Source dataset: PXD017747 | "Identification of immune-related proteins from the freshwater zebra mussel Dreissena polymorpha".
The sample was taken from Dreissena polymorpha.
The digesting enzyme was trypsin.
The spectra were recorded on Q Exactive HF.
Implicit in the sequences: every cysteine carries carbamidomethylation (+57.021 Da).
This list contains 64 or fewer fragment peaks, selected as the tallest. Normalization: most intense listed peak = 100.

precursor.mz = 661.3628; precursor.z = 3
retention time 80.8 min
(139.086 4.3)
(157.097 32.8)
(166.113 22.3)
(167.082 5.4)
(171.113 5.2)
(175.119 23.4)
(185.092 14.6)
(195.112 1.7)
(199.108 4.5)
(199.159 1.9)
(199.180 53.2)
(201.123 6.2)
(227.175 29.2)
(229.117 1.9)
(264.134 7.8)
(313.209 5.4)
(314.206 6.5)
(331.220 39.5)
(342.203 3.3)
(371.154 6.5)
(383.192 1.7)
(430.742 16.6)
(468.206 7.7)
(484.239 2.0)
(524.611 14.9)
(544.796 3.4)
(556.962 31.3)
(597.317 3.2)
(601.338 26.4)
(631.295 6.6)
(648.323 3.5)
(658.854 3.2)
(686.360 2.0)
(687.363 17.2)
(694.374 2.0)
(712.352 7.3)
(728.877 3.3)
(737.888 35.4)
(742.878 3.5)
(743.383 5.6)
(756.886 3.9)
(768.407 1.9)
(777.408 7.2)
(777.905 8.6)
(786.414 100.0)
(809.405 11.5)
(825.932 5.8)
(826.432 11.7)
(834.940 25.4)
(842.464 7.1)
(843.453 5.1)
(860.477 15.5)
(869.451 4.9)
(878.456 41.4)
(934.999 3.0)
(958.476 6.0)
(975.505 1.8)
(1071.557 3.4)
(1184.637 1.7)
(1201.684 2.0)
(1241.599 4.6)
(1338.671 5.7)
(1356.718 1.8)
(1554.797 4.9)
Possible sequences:
1) LLSPPTGDLLDVLAMDRR 99%
Modifications: none; Chemical formula: C86H148N24O27S; Calculated mass: 1981.0666 Da; Precursor mass error: -0.0 ppm; Explained intensity: 89%; Cleavages seen: 14 of 17; Neutral mass: 1981.067 Da
Peak assignments:
157.097 → int(SP-CO)
166.113 → y2²⁺
167.082 → int(SP-H2O)
171.113 → int(PT-CO)
175.119 → y1
185.092 → int(SP)
195.112 → int(PP)
199.108 → int(PT)
199.180 → a2
201.123 → int(LS)
227.175 → b2
229.117 → int(DL)
313.209 → y2-H2O
314.206 → b3
331.220 → y2
342.203 → int(DLL)
371.154 → int(PTGD)
383.192 → int(SPPT)
430.742 → y7²⁺
468.206 → int(PPTGD)
484.239 → int(PTGDL)
544.796 → y9²⁺
556.962 → y15³⁺
601.338 → y10²⁺
631.295 → y5-NH3
648.323 → y5
658.854 → y11²⁺
687.363 → y12²⁺
728.877 → y13-H2O²⁺
737.888 → y13²⁺
777.408 → y14-H2O²⁺
777.905 → y14-NH3²⁺
786.414 → y14²⁺
825.932 → y15-H2O²⁺
826.432 → y15-NH3²⁺
834.940 → y15²⁺
842.464 → y7-H2O
843.453 → y7-NH3
860.477 → y7
869.451 → y16-H2O²⁺
878.456 → y16²⁺
934.999 → y17²⁺
958.476 → y8-NH3
975.505 → y8
1071.557 → y9-NH3
1184.637 → y10-NH3
1554.797 → y14-NH3